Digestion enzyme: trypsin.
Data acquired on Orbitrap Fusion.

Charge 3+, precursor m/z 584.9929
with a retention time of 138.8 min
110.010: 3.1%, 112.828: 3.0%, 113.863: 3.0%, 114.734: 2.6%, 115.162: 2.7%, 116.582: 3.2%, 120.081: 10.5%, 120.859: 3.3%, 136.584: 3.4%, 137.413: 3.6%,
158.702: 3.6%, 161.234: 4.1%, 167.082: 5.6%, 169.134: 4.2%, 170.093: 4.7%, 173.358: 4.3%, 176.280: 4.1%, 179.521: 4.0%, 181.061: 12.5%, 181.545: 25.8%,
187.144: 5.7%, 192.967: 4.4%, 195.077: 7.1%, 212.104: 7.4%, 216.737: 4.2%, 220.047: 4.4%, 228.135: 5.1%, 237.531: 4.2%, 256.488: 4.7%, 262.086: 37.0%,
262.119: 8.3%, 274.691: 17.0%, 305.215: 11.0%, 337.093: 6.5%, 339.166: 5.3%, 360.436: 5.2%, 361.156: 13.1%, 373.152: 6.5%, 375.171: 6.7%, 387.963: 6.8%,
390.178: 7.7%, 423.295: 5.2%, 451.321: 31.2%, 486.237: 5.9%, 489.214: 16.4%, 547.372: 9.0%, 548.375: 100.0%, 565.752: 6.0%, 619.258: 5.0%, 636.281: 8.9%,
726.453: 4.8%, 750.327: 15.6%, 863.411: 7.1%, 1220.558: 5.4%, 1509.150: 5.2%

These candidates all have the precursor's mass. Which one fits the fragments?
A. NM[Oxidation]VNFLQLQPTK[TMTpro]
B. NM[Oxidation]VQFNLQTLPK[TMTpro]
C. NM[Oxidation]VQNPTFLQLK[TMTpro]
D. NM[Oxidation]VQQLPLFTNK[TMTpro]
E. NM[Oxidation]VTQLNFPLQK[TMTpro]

Option: B; peptide: NM[Oxidation]VQFNLQTLPK[TMTpro]. Ion matches (b and y): 4 for A, 9 for B, 4 for C, 4 for D and 3 for E.

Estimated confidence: 0.99
Fragment annotation: 120.081 is imm F; 228.135 is internal VQ; 262.086 is b2; 262.119 is internal FN; 274.691 is y2++; 305.215 is tag ion; 361.156 is b3; 375.171 is internal M[Oxidation]VQ; 390.178 is internal QFN; 451.321 is y1; 489.214 is b4; 548.375 is y2; 619.258 is b5-NH3; 636.281 is b5; 750.327 is b6; 863.411 is b7